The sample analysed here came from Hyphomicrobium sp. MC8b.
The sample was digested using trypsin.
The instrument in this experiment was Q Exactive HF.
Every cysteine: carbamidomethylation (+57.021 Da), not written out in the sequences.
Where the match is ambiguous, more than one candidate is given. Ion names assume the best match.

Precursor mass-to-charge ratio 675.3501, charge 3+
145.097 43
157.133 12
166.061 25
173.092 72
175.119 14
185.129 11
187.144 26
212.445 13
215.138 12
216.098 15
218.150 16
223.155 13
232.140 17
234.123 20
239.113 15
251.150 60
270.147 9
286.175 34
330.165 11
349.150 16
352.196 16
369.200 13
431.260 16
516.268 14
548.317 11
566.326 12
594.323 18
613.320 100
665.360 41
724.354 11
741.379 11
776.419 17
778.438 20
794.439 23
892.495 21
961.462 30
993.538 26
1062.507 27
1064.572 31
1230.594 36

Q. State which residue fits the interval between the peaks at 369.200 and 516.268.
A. Gap of 147.068 observed, consistent with residue mass 147.068 for phenylalanine (F).

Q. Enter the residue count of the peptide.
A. 18 amino acid residues.

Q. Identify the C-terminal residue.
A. Arginine, R.

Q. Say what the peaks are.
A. 175.119 -> y1+, 187.144 -> TL-CO internal, 215.138 -> TL internal, 223.155 -> a2+, 232.140 -> y2+, 239.113 -> HT internal, 251.150 -> b2+, 270.147 -> PAT internal, 330.165 -> TID internal, 349.150 -> GYQ internal, 352.196 -> b3+, 369.200 -> y3+, 516.268 -> y4+, 548.317 -> b5-H2O+, 566.326 -> b5+, 613.320 -> y5+, 724.354 -> y6-NH3+, 741.379 -> y6+, 776.419 -> b7-H2O+, 794.439 -> b7+, 961.462 -> y8+, 1062.507 -> y9+, 1230.594 -> y11+

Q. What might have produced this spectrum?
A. IHTLTIDPATGYQPFHGR - 0.99
Probable second peptide in the scan: TALATNIAYNVAK, 2+, precursor 675.38. Ions: 173.092 -> b2+, 218.150 -> y2+, 286.175 -> b3+, 431.260 -> y4+, 594.323 -> y5+, 665.360 -> y6+, 993.538 -> y9+, 1064.572 -> y10+